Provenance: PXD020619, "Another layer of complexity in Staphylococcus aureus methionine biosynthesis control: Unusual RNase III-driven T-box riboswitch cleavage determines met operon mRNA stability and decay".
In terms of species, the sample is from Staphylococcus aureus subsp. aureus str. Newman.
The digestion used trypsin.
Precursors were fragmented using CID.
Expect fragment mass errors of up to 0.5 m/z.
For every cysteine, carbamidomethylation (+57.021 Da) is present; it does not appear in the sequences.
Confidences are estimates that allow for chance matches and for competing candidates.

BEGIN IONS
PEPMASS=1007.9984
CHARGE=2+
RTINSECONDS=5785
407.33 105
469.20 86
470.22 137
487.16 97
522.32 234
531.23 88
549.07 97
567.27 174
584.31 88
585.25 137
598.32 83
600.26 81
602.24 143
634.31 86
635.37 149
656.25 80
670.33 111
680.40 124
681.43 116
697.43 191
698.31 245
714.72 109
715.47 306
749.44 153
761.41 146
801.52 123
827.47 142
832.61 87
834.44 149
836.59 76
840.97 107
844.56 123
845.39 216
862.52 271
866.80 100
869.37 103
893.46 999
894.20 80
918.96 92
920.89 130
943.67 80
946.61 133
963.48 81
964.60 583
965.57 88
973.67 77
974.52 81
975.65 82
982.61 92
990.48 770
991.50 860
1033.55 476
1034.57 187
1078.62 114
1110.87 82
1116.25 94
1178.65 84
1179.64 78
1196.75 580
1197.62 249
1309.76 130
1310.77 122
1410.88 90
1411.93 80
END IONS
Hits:
#1 TFVEQTIYSNAYQSDLK(+8) 0.99
Mods: a heavy SILAC label on K17
Elemental formula: C84[13C]6H135N19[15N]2O31
Monoisotopic mass: 2013.9775 Da
Precursor mass error: +2.4 ppm
Share of listed intensity explained: 31%
Bonds covered: 10 of 16
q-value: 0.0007
From protein: Uncharacterized protein (NWMN_0079, A0A0H3K5L3)
Species: Staphylococcus aureus
Neutral mass: 2013.982 Da
Order not fixed by the main ion series: T1-V3, E4-Q5, S14-K17
Interpreted peaks: y4 = 470.22 | y5 = 598.32 | y6 = 761.41 | b7-H2O = 801.52 | y7 = 832.61 | y14++ = 834.44 | y8 = 946.61 | b8-H2O = 964.60 | b8-H2O 13C = 965.57 | b8 = 982.61 | y9 = 1033.55 | y9 13C = 1034.57 | y10 = 1196.75 | y10 13C = 1197.62 | y11 = 1309.76 | y11 13C = 1310.77 | y12 = 1410.88 | y12 13C = 1411.93